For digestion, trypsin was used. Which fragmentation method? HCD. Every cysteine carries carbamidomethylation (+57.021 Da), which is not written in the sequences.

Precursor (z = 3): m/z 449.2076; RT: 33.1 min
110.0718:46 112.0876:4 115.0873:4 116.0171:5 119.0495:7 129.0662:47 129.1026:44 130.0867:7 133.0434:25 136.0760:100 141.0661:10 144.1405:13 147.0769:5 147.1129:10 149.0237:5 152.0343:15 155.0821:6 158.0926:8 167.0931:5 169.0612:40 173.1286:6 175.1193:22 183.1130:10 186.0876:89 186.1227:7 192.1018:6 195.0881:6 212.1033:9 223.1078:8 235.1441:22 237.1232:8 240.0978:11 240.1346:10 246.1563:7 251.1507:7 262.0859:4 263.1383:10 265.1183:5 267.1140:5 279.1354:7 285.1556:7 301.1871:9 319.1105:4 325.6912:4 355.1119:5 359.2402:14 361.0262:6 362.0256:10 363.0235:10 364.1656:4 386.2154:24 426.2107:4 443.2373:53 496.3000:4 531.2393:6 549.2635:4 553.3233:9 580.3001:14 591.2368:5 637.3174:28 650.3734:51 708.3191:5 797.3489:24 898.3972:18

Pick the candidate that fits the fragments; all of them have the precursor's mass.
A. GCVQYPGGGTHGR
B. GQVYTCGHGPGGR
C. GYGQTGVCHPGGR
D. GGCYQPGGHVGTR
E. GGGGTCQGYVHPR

Select B (GQVYTCGHGPGGR). b and y ions matched: 1 for A, 11 for B, 2 for C, 1 for D and 1 for E.

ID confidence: confident, 99%
Assigned peaks:
- immonium H, 110.07
- immonium R-17, 112.09
- immonium C(cam), 133.04
- immonium Y, 136.08
- internal-GP, 155.08
- a_2, 158.09
- internal-GH-28, 167.09
- b_2-17, 169.06
- y_1, 175.12
- b_2, 186.09
- internal-GH, 195.09
- internal-GPG, 212.10
- internal-VY-28, 235.14
- internal-YT-28, 237.12
- internal-TC, 262.09
- internal-VY, 263.14
- internal-YT, 265.12
- b_3, 285.16
- internal-TCG, 319.11
- y_4, 386.22
- y_5-17, 426.21
- y_5, 443.24
- y_10^2, 531.24
- b_5, 549.26
- y_6, 580.30
- y_7, 637.32
- y_8, 797.35
- y_9, 898.40